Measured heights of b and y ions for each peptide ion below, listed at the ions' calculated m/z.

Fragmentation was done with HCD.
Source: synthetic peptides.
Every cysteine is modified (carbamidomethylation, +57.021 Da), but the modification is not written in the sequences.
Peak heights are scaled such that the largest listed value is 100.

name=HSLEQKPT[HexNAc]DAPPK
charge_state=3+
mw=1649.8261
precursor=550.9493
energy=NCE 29
Mass|abundance|annotation
147.113|10|y1
225.098|74|b2
244.166|57|y2
338.182|9|b3
341.218|100|y3
412.255|96|y4
467.225|32|b4
595.283|45|b5
723.378|66|b6
928.462|12|y7
END

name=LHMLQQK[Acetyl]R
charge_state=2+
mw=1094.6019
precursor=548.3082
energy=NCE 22
Mass|abundance|annotation
175.119|6|y1
251.150|79|b2
382.191|30|b3
473.283|9|y3
491.766|53|y7^2+
495.275|11|b4
601.342|18|y4
623.333|7|b5
714.426|37|y5
751.392|2|b6
845.466|100|y6
921.497|2|b7
END

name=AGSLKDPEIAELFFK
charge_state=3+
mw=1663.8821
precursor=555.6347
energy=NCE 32
Mass|abundance|annotation
129.066|12|b2
147.113|12|y1
216.098|7|b3
286.656|1|b6^2+
294.181|40|y2
329.182|4|b4
335.182|3|b7^2+
377.710|2|y6^2+
399.703|4|b8^2+
434.252|3|y7^2+
441.250|28|y3
456.245|4|b9^2+
457.277|7|b5
491.764|2|b10^2+
547.300|4|y9^2+
554.334|30|y4
572.304|37|b6
668.861|6|y11^2+
669.357|12|b7
683.376|39|y5
725.403|2|y12^2+
754.413|95|y6
768.919|2|y13^2+
797.430|7|y14^2+
798.399|100|b8
867.497|29|y7
911.483|13|b9
982.520|3|b10
996.540|2|y8
1093.593|13|y9
1111.563|2|b11
1208.620|6|y10
END

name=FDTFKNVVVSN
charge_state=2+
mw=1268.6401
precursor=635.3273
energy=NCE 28
Mass|abundance|annotation
133.061|48|y1
220.093|100|y2
263.103|10|b2
319.161|22|y3
364.150|5|b3
418.230|3|y4
426.716|7|b7^2+
476.250|8|b8^2+
569.301|3|b10^2+
639.314|5|b5
753.357|4|b6
759.436|4|y7
852.425|26|b7
906.504|4|y8
951.493|52|b8
1007.552|6|y9
1050.562|43|b9
1137.594|8|b10
END